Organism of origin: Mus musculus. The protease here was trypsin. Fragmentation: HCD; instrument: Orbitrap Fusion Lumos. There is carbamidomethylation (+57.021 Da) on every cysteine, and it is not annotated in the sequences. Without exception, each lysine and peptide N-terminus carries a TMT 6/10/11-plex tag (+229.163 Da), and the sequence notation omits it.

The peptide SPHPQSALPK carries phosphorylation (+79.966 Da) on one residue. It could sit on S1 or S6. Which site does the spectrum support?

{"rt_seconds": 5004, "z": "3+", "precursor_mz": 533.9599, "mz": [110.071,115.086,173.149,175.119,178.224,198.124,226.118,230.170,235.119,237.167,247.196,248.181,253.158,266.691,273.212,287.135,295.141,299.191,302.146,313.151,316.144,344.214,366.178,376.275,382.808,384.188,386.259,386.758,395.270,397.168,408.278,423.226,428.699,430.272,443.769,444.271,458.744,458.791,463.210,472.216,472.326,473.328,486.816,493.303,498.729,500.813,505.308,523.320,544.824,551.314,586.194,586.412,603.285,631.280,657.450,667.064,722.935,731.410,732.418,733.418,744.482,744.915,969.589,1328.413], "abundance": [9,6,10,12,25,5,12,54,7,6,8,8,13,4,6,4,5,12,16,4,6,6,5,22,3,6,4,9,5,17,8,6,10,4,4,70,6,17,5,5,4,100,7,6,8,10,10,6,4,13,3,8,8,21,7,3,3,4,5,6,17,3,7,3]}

The modification is on S1: S[Phospho]PHPQSALPK. A fit to b1 at 397.168, b3 at 631.280 and y5 at 744.482 is obtained with S1 and not with S6.

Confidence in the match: 99%
Matched peaks: 110.071 immonium H | 230.170 intact tag | 237.167 y2 2+ | 287.135 QSA internal | 295.141 PQS-H2O internal | 313.151 PQS internal | 316.144 b3 2+ | 376.275 y1 | 384.188 PQSA internal | 397.168 b1 | 423.226 b6-H3PO4 2+ | 428.699 b5 2+ | 458.744 b7-H3PO4 2+ | 463.210 b6-H2O 2+ | 472.216 b6 2+ | 473.328 y2 | 498.729 b7-H2O 2+ | 544.824 y8-H2O 2+ | 586.412 y3 | 603.285 a3 | 631.280 b3 | 657.450 y4 | 744.482 y5 | 969.589 y7